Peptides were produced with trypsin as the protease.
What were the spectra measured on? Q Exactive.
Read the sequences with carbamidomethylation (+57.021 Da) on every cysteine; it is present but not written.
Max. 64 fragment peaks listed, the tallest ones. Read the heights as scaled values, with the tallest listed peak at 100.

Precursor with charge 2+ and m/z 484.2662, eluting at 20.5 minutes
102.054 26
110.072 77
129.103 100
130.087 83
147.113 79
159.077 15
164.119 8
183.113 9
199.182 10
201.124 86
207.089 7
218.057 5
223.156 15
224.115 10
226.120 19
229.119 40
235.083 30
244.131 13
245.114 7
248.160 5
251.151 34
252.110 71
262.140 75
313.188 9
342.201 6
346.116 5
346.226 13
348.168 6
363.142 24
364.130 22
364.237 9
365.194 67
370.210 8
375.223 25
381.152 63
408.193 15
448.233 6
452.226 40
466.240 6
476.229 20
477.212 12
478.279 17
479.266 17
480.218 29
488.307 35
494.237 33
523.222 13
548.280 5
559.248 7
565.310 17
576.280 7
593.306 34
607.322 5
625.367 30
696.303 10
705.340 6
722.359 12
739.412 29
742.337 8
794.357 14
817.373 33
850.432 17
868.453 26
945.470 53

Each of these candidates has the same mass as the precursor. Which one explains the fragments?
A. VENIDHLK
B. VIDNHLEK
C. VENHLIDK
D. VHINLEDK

Option C, VENHLIDK. b and y ions matched to peaks: 7 for A, 2 for B, 12 for C and 3 for D.

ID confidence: 99%
Labelled peaks:
| m/z | ion |
|---|---|
| 102.054 | Imm-E |
| 110.072 | Imm-H |
| 129.103 | y1-H2O |
| 130.087 | y1-NH3 |
| 147.113 | y1 |
| 201.124 | a2 |
| 223.156 | internal-HL-CO |
| 224.115 | internal-NH-CO |
| 229.119 | b2 |
| 244.131 | y2-H2O |
| 245.114 | y2-NH3 |
| 251.151 | internal-HL |
| 252.110 | internal-NH |
| 262.140 | y2 |
| 313.188 | y5 2+ |
| 342.201 | internal-LID |
| 363.142 | internal-ENH-H2O |
| 364.237 | internal-HLI |
| 365.194 | internal-NHL |
| 370.210 | y6 2+ |
| 375.223 | y3 |
| 381.152 | internal-ENH |
| 452.226 | a4 |
| 478.279 | internal-NHLI |
| 480.218 | b4 |
| 488.307 | y4 |
| 494.237 | internal-ENHL |
| 565.310 | a5 |
| 576.280 | b5-NH3 |
| 593.306 | b5 |
| 625.367 | y5 |
| 739.412 | y6 |
| 868.453 | y7 |